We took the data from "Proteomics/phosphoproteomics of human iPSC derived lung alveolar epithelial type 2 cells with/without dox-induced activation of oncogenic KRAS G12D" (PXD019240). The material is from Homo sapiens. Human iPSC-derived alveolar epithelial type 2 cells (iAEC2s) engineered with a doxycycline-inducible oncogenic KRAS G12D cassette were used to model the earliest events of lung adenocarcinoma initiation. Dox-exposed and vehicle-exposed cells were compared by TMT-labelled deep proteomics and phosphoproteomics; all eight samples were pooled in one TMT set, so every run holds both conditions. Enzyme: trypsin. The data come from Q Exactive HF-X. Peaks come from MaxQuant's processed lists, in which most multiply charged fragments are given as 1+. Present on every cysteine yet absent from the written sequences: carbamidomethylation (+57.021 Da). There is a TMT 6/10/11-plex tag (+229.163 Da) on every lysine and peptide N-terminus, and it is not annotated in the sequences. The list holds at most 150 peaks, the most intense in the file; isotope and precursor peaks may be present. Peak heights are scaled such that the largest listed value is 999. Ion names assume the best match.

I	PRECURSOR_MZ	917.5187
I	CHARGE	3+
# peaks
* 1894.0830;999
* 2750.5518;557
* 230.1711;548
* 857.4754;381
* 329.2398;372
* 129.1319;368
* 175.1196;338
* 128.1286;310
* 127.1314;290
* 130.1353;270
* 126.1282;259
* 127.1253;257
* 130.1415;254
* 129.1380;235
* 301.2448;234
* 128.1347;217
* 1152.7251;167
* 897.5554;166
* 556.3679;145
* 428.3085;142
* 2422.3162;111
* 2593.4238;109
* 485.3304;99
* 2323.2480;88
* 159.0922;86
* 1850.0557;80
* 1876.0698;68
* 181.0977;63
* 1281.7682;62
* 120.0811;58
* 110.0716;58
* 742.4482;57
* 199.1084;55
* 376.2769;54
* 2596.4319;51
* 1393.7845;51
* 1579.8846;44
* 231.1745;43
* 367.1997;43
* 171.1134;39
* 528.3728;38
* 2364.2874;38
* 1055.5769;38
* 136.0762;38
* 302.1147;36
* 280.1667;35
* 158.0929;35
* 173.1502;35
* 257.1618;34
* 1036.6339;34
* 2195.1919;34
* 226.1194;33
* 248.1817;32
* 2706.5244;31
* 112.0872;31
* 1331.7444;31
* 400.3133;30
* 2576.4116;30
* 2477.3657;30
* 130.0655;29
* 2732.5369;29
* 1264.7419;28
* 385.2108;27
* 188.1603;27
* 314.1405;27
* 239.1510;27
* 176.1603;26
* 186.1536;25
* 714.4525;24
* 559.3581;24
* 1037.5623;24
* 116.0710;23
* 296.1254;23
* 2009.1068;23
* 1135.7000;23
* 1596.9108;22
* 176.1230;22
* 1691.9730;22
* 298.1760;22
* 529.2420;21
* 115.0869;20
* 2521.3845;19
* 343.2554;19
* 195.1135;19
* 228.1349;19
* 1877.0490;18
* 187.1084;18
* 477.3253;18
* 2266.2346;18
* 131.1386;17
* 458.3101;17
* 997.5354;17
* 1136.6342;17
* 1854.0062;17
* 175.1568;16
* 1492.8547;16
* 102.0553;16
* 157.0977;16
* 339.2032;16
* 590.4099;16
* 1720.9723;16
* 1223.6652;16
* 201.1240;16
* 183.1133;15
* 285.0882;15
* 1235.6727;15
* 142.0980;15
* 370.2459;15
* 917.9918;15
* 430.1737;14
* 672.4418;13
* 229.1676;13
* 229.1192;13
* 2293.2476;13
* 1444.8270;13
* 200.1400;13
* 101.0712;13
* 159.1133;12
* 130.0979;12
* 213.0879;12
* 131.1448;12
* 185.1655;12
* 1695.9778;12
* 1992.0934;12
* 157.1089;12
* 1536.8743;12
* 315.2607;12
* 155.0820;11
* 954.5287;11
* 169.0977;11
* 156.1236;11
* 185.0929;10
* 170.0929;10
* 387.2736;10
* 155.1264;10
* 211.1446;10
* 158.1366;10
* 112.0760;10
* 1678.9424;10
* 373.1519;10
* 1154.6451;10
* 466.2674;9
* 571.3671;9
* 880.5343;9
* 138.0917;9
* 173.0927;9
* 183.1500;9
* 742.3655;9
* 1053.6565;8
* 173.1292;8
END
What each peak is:
mz,ion
175.1196,y1
387.2736,y3
458.3101,y4
559.3581,y5
672.4418,y6
897.5554,y8
1053.6565,y9
1152.7251,y10
1281.7682,y11
1596.9108,y14
1695.9778,y15
1894.0830,y17
2009.1068,y18
2195.1919,y19
2266.2346,y20
2323.2480,y21
2422.3162,y22
329.2398,b1
428.3085,b2
485.3304,b3
556.3679,b4
742.4482,b5
857.4754,b6
954.5287,b7
1055.5769,b8
1154.6451,b9
1854.0062,b15
2293.2476,b19
2364.2874,b20
2477.3657,b21
157.1089,y1-H2O
158.0929,y1-NH3
257.1618,y2-NH3
370.2459,y3-NH3
880.5343,y8-NH3
1036.6339,y9-NH3
1135.7000,y10-NH3
1264.7419,y11-NH3
1393.7845,y12-NH3
1492.8547,y13-NH3
1579.8846,y14-NH3
1678.9424,y15-NH3
1876.0698,y17-H2O
1877.0490,y17-NH3
1992.0934,y18-NH3
1037.5623,b8-H2O
1136.6342,b9-H2O
1223.6652,b10-H2O
301.2448,a1
400.3133,a2
528.3728,a4
714.4525,a5
2750.5518,precursor
155.0820,internal TA-H2O
157.0977,internal VG
159.1133,internal VS-CO
169.0977,internal VS-H2O
171.1134,internal PT-CO
173.0927,internal TA
173.1292,internal TV-CO
181.0977,internal PT-H2O
183.1133,internal TV-H2O
185.0929,internal DP-CO
187.1084,internal VS
199.1084,internal PT
201.1240,internal TV
213.0879,internal DP
226.1194,internal PQ
228.1349,internal VGA
229.1192,internal VE
280.1667,internal PTV-H2O
298.1760,internal PTV
302.1147,internal WD
339.2032,internal PQI
373.1519,internal AWD
385.2108,internal PTVS
430.1737,internal GAWD
101.0712,imm Q
102.0553,imm E
112.0872,imm R-NH3
159.0922,imm W
230.1711,cleaved tag
126.1282,tag reporter
127.1253,tag reporter
127.1314,tag reporter
128.1286,tag reporter
128.1347,tag reporter
129.1319,tag reporter
129.1380,tag reporter
130.1353,tag reporter
130.1415,tag reporter
131.1386,tag reporter
131.1448,tag reporter
176.1230,y1 13C
231.1745,cleaved tag 13C
Suggested sequence: VVGAWDPTVSVEEVRPQITALVR
Confidence in the match: 0.99
Mods: only the fixed ones | Monoisotopic mass: 2749.5330 Da | Precursor mass error: +0.5 ppm | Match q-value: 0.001 | Taxon: Homo sapiens | Measured neutral mass: 2749.534 Da